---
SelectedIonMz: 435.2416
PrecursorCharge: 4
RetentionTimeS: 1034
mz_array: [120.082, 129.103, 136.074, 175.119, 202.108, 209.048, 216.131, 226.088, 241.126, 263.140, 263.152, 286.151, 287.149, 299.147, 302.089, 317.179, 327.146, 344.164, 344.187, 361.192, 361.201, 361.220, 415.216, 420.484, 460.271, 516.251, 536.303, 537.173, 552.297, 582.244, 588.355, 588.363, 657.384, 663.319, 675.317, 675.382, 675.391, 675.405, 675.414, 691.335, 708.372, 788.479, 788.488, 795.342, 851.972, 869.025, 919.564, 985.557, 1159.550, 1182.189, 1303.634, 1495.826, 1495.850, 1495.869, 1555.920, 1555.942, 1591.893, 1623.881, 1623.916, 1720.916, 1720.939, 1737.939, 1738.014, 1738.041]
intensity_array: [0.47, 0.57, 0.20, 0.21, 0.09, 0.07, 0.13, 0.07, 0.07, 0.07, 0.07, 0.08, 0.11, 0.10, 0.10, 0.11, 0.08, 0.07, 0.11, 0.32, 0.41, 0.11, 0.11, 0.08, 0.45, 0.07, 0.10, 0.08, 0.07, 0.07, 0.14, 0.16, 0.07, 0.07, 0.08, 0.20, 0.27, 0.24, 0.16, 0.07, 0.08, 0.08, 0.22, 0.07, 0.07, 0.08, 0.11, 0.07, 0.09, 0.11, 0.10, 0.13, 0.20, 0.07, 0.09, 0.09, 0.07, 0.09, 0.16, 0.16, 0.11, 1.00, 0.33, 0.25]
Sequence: NQFREFKLSKVWR
Conf.: firm, 99%
Molecular formula: C81H124N24O19 | Precursor error: -5.8 ppm | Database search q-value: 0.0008 | Measured neutral mass: 1736.937 Da
Explained peaks:
120.082 → Imm-F
175.119 → y1
226.088 → b2-NH3
344.164 → y2-NH3
361.201 → y2
460.271 → y3
588.363 → y4
657.384 → y5-H2O
675.317 → b5
675.391 → y5
788.479 → y6
1495.850 → y11
1623.916 → y12
1737.939 → prec

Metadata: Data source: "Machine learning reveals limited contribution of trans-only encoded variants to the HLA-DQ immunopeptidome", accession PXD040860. Sample organism: Homo sapiens. The sample: run type: fraction series; strain: IHW09100; material: HLA-homozygous B lymphoblastoid cells; medium: RPMI with 15% fetal bovine serum and sodium pyruvate; extract: HLA-DQ-bound peptides (SPVL3 antibody affinity eluate); fraction: RP-HPLC fraction 21. Undigested sample; no protease applied. Instrument = TripleTOF 5600.